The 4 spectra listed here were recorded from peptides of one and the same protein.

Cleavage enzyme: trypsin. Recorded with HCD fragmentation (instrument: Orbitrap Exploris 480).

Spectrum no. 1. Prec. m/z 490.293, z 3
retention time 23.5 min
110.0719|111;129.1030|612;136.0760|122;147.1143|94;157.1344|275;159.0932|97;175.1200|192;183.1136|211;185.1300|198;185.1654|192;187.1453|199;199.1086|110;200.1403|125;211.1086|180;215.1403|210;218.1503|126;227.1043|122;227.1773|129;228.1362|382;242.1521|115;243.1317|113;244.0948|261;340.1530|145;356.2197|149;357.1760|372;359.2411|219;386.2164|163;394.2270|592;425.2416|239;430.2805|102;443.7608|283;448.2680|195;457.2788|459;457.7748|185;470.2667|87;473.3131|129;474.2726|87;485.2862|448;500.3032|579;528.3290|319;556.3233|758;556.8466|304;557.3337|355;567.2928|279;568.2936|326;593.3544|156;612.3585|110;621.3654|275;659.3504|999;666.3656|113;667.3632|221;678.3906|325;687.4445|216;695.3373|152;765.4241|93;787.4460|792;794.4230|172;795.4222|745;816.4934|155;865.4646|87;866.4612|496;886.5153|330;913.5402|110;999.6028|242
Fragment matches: 175.1200: y1, 200.1403: a2, 211.1086: b2-NH3, 228.1362: b2, 340.1530: b3-NH3, 356.2197: int. EIL, 357.1760: b3, 359.2411: y3, 394.2270: y7++, 443.7608: y8++, 470.2667: b4, 474.2726: y4, 500.3032: y9++, 556.8466: y10++, 612.3585: b11++, 621.3654: y11++, 659.3504: y6, 678.3906: y12++, 787.4460: y7, 886.5153: y8, 999.6028: y9
Best hit: LNEILVKGQDLAR
Chance of being right: 99%
Close rivals: none found
Likely interfering peptide: IAGAVGFSTR (2+), giving 185.1300: b2, 242.1521: b3, 567.2928: y5, 666.3656: y6, 794.4230: y8

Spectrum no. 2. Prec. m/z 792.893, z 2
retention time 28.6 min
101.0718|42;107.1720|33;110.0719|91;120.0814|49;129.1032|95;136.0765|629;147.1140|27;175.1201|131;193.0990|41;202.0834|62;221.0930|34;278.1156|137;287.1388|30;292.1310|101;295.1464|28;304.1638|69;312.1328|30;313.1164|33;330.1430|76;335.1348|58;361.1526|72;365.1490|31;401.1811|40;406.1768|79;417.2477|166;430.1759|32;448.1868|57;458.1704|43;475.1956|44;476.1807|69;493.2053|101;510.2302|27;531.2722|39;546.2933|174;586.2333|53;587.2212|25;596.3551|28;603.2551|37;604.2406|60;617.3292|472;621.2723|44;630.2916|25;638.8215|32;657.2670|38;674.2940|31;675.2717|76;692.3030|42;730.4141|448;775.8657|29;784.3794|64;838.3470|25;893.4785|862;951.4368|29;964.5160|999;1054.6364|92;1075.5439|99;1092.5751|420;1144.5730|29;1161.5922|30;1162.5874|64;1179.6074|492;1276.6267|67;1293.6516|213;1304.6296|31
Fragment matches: 101.0718: a2, 136.0765: immonium Y, 175.1201: y1, 193.0990: int. GY-CO, 202.0834: int. NS, 221.0930: int. GY, 278.1156: int. YN, 287.1388: y2-NH3, 292.1310: b3, 304.1638: y2, 312.1328: int. NSQ-H2O, 330.1430: int. NSQ, 335.1348: int. GYN, 365.1490: int. YNS, 401.1811: int. NSQA, 406.1768: b4, 417.2477: y3, 475.1956: b5-H2O, 476.1807: b5-NH3, 493.2053: b5, 546.2933: y4, 603.2551: b6-H2O, 604.2406: b6-NH3, 617.3292: y5, 621.2723: b6, 638.8215: y11-NH3++, 674.2940: b7-H2O, 675.2717: b7-NH3, 692.3030: b7, 730.4141: y6, 784.3794: p-NH3++, 838.3470: b8-NH3, 893.4785: y7, 964.5160: y8, 1075.5439: y9-NH3, 1092.5751: y9, 1161.5922: y10-H2O, 1162.5874: y10-NH3, 1179.6074: y10, 1276.6267: y11-NH3, 1293.6516: y11
Best hit: AGYNSQAYLAELER
Chance of being right: 99%
Close rivals: none found

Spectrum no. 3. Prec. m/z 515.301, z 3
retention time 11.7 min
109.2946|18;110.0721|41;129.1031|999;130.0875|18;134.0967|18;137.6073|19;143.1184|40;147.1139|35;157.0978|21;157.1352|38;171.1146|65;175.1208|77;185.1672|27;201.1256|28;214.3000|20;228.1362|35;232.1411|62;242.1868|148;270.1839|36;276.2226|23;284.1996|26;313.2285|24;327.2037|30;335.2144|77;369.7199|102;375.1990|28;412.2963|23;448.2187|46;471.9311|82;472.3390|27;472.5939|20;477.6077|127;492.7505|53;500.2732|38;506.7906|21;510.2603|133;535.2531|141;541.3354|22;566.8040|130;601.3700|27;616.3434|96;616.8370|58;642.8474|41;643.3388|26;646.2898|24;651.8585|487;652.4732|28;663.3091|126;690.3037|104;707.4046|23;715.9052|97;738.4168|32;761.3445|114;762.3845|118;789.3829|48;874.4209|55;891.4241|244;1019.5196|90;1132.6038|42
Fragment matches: 143.1184: int. AV-CO, 171.1146: int. AV, 175.1208: y1, 228.1362: int. VQ, 232.1411: y2, 242.1868: b2, 284.1996: int. AVL, 313.2285: b3, 412.2963: b4, 448.2187: y4, 477.6077: y13+++, 510.2603: y9++, 535.2531: y5, 566.8040: y10++, 616.3434: y11++, 642.8474: y12-H2O++, 643.3388: y12-NH3++, 646.2898: y6-NH3, 651.8585: y12++, 663.3091: y6, 707.4046: y13-NH3++, 715.9052: y13++, 762.3845: y7, 891.4241: y8, 1019.5196: y9, 1132.6038: y10
Best hit: LKAVLKEVQSSEGR
Chance of being right: 99%
Close rivals: none found

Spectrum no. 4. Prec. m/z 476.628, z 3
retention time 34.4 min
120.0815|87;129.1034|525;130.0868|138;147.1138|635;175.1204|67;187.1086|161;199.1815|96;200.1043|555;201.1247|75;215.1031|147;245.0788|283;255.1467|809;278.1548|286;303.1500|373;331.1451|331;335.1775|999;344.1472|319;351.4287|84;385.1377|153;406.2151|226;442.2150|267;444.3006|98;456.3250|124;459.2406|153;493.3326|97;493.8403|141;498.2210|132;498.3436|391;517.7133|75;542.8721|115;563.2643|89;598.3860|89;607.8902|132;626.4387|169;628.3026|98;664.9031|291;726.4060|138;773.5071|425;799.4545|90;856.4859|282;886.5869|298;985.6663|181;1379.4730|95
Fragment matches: 120.0815: immonium F, 175.1204: y1, 187.1086: a2, 215.1031: b2, 344.1472: b3, 493.3326: y8++, 498.3436: y4, 542.8721: y9++, 598.3860: y10-H2O++, 626.4387: y5, 664.9031: y11++, 773.5071: y6, 886.5869: y7, 985.6663: y8
Best hit: VDEVVLFKPLLR
Chance of being right: 99%
Close rivals: none found

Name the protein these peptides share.
Chaperone protein ClpB (clpB, A0A4P6HKD8, Solidesulfovibrio carbinolicus).

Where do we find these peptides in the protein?
AGYNSQAYLAELER (53-66), LNEILVKGQDLAR (90-102), LKAVLKEVQSSEGR (264-277), VDEVVLFKPLLR (767-778).

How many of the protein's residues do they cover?
They cover 53 of 866 residues (6%).